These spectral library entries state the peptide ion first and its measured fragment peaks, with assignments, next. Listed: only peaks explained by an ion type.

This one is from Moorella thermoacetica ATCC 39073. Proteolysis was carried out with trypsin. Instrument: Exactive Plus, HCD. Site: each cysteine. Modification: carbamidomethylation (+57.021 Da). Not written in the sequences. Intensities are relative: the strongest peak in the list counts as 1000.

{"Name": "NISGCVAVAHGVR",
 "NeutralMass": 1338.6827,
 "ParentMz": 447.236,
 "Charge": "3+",
 "ms2": [[110.0714, 69, "immonium H"], [117.0658, 19, "int. SG-CO"], [133.0429, 307, "immonium C(cam)"], [143.1175, 29, "int. VA-CO"], [145.0608, 39, "int. SG"], [171.1127, 39, "int. VA"], [175.1188, 90, "y(1)"], [190.0642, 19, "int. GC-CO"], [195.0872, 20, "int. HG"], [200.1389, 1000, "a(2)"], [209.1023, 28, "int. AH"], [211.1074, 44, "b(2)-NH3"], [218.0592, 70, "int. GC"], [228.1338, 123, "b(2)"], [232.1110, 81, "int. CV-CO"], [234.6365, 46, "y(4)²⁺"], [260.1058, 29, "int. CV"], [270.1547, 30, "y(5)²⁺"], [305.0907, 237, "int. SGC"], [317.1271, 24, "int. GCV"], [319.6902, 20, "y(6)²⁺"], [331.1427, 24, "int. CVA"], [331.2074, 108, "y(3)"], [355.2076, 29, "y(7)²⁺"], [379.2068, 19, "int. AVAH"], [388.1612, 19, "int. GCVA"], [404.7419, 27, "y(8)²⁺"], [451.2397, 22, "y(4)-NH3"], [468.2674, 143, "y(4)"], [539.3035, 265, "y(5)"], [638.3705, 190, "y(6)"], [692.3870, 20, "y(7)-NH3"], [709.4086, 371, "y(7)"], [808.4772, 105, "y(8)"]]}
Confidence: 98%

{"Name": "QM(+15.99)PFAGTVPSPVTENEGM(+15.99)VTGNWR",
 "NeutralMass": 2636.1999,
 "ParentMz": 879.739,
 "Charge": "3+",
 "ms2": [[185.0921, 205, "int. PS"], [197.1283, 207, "int. VP"], [217.1335, 242, "int. PF-CO"], [245.1283, 126, "int. PF"], [259.0743, 110, "b(2)-NH3"], [276.1014, 356, "b(2)"], [280.1656, 197, "int. TVP-H2O"], [298.1759, 157, "int. TVP"], [316.1650, 147, "int. PFA"], [361.1987, 272, "y(2)"], [381.2127, 247, "int. VPSP"], [456.2244, 348, "b(4)-CH4SO"], [503.1962, 287, "b(4)-NH3"], [532.2629, 743, "y(4)"], [574.2342, 194, "b(5)-NH3"], [591.2578, 109, "b(5)"], [633.3102, 1000, "y(5)"], [731.3154, 241, "b(7)-H2O"], [749.3285, 212, "b(7)"], [784.3978, 207, "b(8)-CH4SO"], [794.8586, 148, "y(14)-NH3²⁺"], [803.3704, 262, "y(14)²⁺"], [830.3858, 670, "b(8)-H2O"], [848.3959, 577, "b(8)"], [872.4373, 530, "y(8)-CH4SO"], [895.4133, 151, "y(16)²⁺"], [936.4346, 708, "y(8)"], [1001.4799, 201, "y(9)-CH4SO"], [1014.4682, 194, "b(10)-H2O"], [1032.4854, 127, "b(10)"], [1065.4713, 250, "y(9)"], [1115.5222, 318, "y(10)-CH4SO"], [1179.5205, 376, "y(10)"], [1244.5658, 179, "y(11)-CH4SO"], [1308.5615, 171, "y(11)"], [1345.6132, 321, "y(12)-CH4SO"], [1409.6119, 392, "y(12)"], [1541.7335, 143, "y(14)-CH4SO"], [1605.7327, 104, "y(14)"], [1725.8127, 127, "y(16)-CH4SO"], [1789.8169, 126, "y(16)"]]}
Confidence: 99%

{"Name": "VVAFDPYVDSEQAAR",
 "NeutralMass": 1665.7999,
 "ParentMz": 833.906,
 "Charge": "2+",
 "ms2": [[120.0809, 118, "immonium F"], [136.0756, 80, "immonium Y"], [143.1178, 27, "int. VA-CO"], [171.1130, 49, "int. VA"], [171.1490, 532, "a(2)"], [175.1189, 105, "y(1)"], [185.0924, 18, "int. DP-CO"], [191.1177, 96, "int. AF-CO"], [199.1440, 612, "b(2)"], [213.0873, 19, "int. DP"], [219.1127, 87, "int. AF"], [233.1282, 86, "int. PY-CO"], [246.1556, 34, "y(2)"], [261.1232, 97, "int. PY"], [263.1023, 64, "int. FD"], [270.1808, 372, "b(3)"], [317.1925, 30, "y(3)"], [318.1803, 25, "int. VAF"], [334.1394, 198, "int. AFD"], [360.1926, 41, "int. PYV"], [376.1497, 46, "int. DPY"], [389.2545, 53, "a(4)"], [417.2492, 22, "b(4)"], [433.2071, 56, "int. VAFD"], [445.2514, 53, "y(4)"], [475.2184, 49, "int. DPYV"], [532.2781, 49, "b(5)"], [568.2720, 177, "y(10)²⁺"], [574.2925, 30, "y(5)"], [661.3251, 226, "y(6)"], [776.3515, 265, "y(7)"], [875.4200, 191, "y(8)"], [1038.4827, 107, "y(9)"], [1135.5369, 1000, "y(10)"], [1250.5643, 212, "y(11)"], [1397.6309, 89, "y(12)"], [1468.6709, 109, "y(13)"]]}
Confidence: 99%